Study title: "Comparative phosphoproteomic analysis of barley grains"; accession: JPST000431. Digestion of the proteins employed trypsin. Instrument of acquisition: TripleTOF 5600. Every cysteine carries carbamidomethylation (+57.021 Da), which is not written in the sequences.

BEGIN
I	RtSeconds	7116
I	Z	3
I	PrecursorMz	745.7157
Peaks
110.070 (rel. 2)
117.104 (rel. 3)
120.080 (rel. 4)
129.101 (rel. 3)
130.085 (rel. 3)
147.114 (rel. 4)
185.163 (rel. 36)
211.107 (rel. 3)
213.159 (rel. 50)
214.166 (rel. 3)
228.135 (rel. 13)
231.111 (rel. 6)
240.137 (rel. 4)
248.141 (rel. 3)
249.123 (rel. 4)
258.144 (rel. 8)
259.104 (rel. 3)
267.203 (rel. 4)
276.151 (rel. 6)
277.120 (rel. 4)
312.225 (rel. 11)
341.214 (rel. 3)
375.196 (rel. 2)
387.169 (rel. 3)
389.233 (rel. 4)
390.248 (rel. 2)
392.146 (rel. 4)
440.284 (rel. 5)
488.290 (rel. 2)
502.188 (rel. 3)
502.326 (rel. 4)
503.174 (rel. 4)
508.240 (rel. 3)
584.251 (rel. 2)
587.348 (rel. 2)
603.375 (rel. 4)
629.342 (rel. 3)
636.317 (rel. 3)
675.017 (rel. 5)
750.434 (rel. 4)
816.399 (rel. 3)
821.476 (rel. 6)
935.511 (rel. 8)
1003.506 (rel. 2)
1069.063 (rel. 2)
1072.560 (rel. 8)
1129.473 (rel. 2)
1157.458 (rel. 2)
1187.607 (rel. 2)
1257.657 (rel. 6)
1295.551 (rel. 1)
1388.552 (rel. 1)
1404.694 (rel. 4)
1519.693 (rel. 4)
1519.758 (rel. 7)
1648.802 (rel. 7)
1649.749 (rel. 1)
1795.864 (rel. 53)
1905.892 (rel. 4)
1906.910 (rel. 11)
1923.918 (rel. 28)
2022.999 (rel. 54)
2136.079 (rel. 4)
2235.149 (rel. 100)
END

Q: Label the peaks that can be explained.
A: 147.114: y1 +K, 276.151: y2 +E, 389.233: y3 +L, 502.326: y4 +L, 603.375: y5 +T, 750.434: y6 +F, 821.476: y7 +A, 935.511: y8 +N, 1072.560: y9 +H, 1257.657: y11 +AN, 629.342: y11(2+), 1519.758: y13 +DF, 1648.802: y14 +E, 1795.864: y15 +F, 1923.918: y16 +Q, 2022.999: y17 +V, 2136.079: y18 +L, 213.159: b2 +VL, 312.225: b3 +V, 440.284: b4 +Q, 587.348: b5 +F, 129.101: y1-H2O, 130.085: y1-NH3, 258.144: y2-H2O, 816.399: y14-NH3(2+), 1905.892: y16-H2O, 1906.910: y16-NH3, 1003.506: y17-NH3(2+), 185.163: a2, 2235.149: prec, 228.135: internal-VQ, 231.111: internal-FT-H2O, 249.123: internal-FT, 277.120: internal-FE, 392.146: internal-FED, 488.290: internal-LVQF, 110.070: imm. H, 120.080: imm. F

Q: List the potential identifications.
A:
1) VLVQFEDFANHNAFTLLEK (90%)

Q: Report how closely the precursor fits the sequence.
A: Theoretical m/z 745.7197; mass error -5.3 ppm.

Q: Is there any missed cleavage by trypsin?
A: Zero missed sites.

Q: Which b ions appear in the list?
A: b2, b3, b4 and b5.

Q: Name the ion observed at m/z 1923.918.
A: The annotation at m/z 1923.918 is y16, which stands for the last 16 residues (QFEDFANHNAFTLLEK), charge 1+.